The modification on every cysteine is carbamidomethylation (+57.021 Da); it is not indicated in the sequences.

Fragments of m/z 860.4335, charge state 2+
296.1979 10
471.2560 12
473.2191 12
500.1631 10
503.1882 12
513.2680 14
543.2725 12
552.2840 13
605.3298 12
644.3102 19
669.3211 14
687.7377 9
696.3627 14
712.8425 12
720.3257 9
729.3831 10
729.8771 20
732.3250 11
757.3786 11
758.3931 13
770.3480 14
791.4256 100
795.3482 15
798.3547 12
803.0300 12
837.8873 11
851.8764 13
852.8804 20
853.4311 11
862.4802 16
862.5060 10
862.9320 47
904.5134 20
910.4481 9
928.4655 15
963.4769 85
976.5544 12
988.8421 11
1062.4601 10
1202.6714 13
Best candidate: LVADNMIPFEEINSK
Probability correct: 60%
Also possible: n/a
Fragment annotation:
  513.27 b(5)
  644.31 b(6)
  757.38 b(7)
  963.48 y(8)

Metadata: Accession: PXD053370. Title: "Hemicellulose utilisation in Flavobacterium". The sample material stems from Flavobacterium sp. F52. Conditions of this sample: material: whole cells; medium: minimal A medium with glucose. The peptides result from digestion with trypsin. Instrument: Orbitrap Fusion.